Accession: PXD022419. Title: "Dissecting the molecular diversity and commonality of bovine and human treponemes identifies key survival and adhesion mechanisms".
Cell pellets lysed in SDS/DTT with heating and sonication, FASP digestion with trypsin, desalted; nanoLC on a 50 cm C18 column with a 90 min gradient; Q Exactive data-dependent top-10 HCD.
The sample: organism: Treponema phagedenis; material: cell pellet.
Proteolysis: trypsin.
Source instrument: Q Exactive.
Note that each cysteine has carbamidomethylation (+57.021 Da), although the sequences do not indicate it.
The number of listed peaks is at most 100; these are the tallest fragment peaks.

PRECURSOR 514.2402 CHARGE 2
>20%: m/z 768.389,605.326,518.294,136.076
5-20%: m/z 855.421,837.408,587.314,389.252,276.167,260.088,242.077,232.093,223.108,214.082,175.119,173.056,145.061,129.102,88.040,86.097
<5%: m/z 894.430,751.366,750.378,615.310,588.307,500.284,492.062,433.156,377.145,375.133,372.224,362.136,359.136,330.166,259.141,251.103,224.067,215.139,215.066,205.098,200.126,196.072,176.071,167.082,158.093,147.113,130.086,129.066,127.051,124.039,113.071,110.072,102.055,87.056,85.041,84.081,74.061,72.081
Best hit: DGSYSELTR
Assignment confidence: 99%
Chemical formula: C42H66N12O18
Mass error: +3.9 ppm
Intensity explained: 85%
From protein: Alanine--tRNA ligase (alaS, A0A0B7GYM9)
Precursor neutral mass: 1026.466 Da
Stretches of unproven order: D1-G2
Ions assigned: 74.061 immonium T; 86.097 immonium L/I; 88.040 a1; 102.055 immonium E; 136.076 immonium Y; 145.061 a2; 158.093 y1-NH3; 173.056 b2; 175.119 y1; 215.139 int(LT); 223.108 int(SY-CO); 232.093 a3; 242.077 b3-H2O; 251.103 int(SY); 259.141 y2-NH3; 260.088 b3; 276.167 y2; 330.166 int(SEL); 372.224 y3-NH3; 389.252 y3; 500.284 y4-H2O; 518.294 y4; 587.314 y5-H2O; 605.326 y5; 750.378 y6-H2O; 751.366 y6-NH3; 768.389 y6; 837.408 y7-H2O; 855.421 y7; 894.430 y8-H2O